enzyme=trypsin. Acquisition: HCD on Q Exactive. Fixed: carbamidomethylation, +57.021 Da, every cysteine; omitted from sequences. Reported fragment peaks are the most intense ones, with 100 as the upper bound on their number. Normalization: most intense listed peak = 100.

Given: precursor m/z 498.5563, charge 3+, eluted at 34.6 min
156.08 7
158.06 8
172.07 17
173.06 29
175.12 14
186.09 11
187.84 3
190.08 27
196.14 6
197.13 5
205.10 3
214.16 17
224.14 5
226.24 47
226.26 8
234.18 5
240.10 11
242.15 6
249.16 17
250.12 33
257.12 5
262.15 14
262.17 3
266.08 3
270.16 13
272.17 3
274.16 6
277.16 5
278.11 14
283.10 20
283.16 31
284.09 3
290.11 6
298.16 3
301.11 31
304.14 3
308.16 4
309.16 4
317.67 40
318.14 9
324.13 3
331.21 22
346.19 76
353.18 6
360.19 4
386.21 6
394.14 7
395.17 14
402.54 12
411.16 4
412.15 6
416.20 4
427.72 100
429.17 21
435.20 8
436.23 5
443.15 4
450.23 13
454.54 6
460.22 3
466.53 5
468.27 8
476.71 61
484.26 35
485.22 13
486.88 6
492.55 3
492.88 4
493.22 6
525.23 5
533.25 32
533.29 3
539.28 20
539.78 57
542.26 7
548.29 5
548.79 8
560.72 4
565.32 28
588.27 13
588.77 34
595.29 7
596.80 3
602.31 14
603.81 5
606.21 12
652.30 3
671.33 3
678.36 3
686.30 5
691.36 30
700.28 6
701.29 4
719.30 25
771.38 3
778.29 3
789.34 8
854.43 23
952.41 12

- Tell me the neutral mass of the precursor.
  The m/z less the proton mass (1.00728), all multiplied by 3, is 1492.647 Da.

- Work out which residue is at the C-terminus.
  That is arginine (R).

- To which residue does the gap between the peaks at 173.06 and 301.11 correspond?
  Spacing 128.05 -> glutamine (Q), residue mass 128.06.

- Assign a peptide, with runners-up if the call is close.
  DGQQIYGS[+79.9663]PHGVR 99%

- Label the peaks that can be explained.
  [(175.12, "y1 +R"), (331.21, "y3 +GV"), (468.27, "y4 +H"), (565.32, "y5 +P"), (283.16, "y5++"), (789.34, "y7 +GS[+79.9663]"), (395.17, "y7++"), (952.41, "y8 +Y"), (476.71, "y8++"), (533.25, "y9++ +I"), (173.06, "b2 +DG"), (301.11, "b3 +Q"), (429.17, "b4 +Q"), (542.26, "b5 +I"), (548.29, "y5-NH3"), (317.67, "y6-H3PO4++"), (691.36, "y7-H3PO4"), (346.19, "y7-H3PO4++"), (854.43, "y8-H3PO4"), (427.72, "y8-H3PO4++"), (484.26, "y9-H3PO4++"), (588.27, "y10-H2O++"), (588.77, "y10-NH3++"), (652.30, "y11-H2O++"), (283.10, "b3-H2O"), (284.09, "b3-NH3"), (411.16, "b4-H2O"), (412.15, "b4-NH3"), (525.23, "b5-NH3"), (492.55, "p-H2O+++"), (492.88, "p-NH3+++"), (186.09, "GQ internal"), (214.16, "QI-CO internal"), (242.15, "QI internal"), (249.16, "IY-CO internal"), (257.12, "QQ internal"), (277.16, "IY internal"), (493.22, "p-NH3+++ iso1")]

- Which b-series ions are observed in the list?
  b2, b3, b4 and b5.